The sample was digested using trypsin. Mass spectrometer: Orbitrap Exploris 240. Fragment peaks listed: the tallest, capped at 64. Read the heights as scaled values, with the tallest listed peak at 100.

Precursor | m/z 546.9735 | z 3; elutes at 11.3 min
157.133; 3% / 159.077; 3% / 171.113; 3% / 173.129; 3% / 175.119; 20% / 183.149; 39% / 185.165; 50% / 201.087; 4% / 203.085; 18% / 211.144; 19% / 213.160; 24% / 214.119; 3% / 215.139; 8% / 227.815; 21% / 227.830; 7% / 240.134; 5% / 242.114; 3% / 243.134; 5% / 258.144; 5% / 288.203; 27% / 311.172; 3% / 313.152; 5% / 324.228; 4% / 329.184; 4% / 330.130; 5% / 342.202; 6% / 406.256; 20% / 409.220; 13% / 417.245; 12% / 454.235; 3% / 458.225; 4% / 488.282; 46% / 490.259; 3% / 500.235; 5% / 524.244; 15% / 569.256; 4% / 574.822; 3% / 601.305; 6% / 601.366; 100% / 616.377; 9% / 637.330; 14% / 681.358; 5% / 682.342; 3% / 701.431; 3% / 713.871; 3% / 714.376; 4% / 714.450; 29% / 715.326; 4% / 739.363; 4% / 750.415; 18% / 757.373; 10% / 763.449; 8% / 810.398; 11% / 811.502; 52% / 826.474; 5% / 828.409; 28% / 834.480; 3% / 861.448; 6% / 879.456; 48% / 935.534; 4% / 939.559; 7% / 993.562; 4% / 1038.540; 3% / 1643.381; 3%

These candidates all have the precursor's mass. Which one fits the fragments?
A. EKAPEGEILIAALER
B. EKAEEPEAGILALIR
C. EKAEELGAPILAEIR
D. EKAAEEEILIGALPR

The peptide is EKAEELGAPILAEIR (C).

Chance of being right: 99%
Identified fragments: int(LG) = 171.113, y1 = 175.119, int(PI-CO) = 183.149, int(AE) = 201.087, int(PI) = 211.144, int(EL-CO) = 215.139, b2-H2O = 240.134, int(EL) = 243.134, b2 = 258.144, y2 = 288.203, b3-H2O = 311.172, int(PIL) = 324.228, b3 = 329.184, int(AEE) = 330.130, y7(2+) = 406.256, y3 = 417.245, b4 = 458.225, y4 = 488.282, b5-H2O = 569.256, y5 = 601.366, b6-H2O = 682.342, y6 = 714.450, b7-H2O = 739.363, b7 = 757.373, b8-H2O = 810.398, y7 = 811.502, b8 = 828.409, y9 = 939.559, b10 = 1038.540
Probable second peptide in the scan: VIELIDAYR, charge 2, m/z 546.31; its peaks: b2 = 213.160, b3 = 342.202, y3 = 409.220, y4 = 524.244, y5 = 637.330, y6 = 750.415, y7 = 879.456